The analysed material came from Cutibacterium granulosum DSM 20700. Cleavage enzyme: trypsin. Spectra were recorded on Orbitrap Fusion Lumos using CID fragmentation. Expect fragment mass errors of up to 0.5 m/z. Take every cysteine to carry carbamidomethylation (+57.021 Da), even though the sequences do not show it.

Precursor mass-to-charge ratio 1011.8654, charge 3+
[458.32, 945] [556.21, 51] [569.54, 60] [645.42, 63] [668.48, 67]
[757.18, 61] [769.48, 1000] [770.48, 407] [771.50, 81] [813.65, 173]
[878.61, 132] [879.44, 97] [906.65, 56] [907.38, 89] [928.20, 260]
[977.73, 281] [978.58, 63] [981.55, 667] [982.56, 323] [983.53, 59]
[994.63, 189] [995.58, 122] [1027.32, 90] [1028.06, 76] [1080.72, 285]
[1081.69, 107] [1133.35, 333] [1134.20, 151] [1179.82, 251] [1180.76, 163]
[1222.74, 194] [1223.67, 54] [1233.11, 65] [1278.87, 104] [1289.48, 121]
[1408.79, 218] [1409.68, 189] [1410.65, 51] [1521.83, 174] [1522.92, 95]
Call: SGAAAVLAEHVTDADLPHVVVPDPQQGLAR
Conf.: strong
Chemical formula: C132H213N39O43; Theoretical neutral mass: 3032.5679 Da; Mass error: +2.1 ppm; Share of listed intensity explained: 68%; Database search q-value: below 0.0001; Species: Cutibacterium granulosum; Observed mass: 3032.574 Da; Order taken from the database: S1-V6, A8-D13, A14-D15, P17-H18, P22-D23, P24-R30
Interpreted peaks:
[458.32, 945](none) [556.21, 51](none) [569.54, 60](none) [645.42, 63](none) [668.48, 67](none)
[757.18, 61](y14++) [769.48, 1000](y7+) [770.48, 407](none) [771.50, 81](none) [813.65, 173](y15++)
[878.61, 132](b18++) [879.44, 97](none) [906.65, 56](y17++) [907.38, 89](none) [928.20, 260](b19++)
[977.73, 281](b20++) [978.58, 63](none) [981.55, 667](y9+) [982.56, 323](y9+ 13C) [983.53, 59](none)
[994.63, 189](none) [995.58, 122](none) [1027.32, 90](b21++) [1028.06, 76](none) [1080.72, 285](y10+)
[1081.69, 107](y10+ 13C) [1133.35, 333](b23++) [1134.20, 151](none) [1179.82, 251](y11+) [1180.76, 163](y11+ 13C)
[1222.74, 194](b13+) [1223.67, 54](b13+ 13C) [1233.11, 65](y23++) [1278.87, 104](y12+) [1289.48, 121](y24++)
[1408.79, 218](b15+) [1409.68, 189](b15+ 13C) [1410.65, 51](none) [1521.83, 174](b16+) [1522.92, 95](b16+ 13C)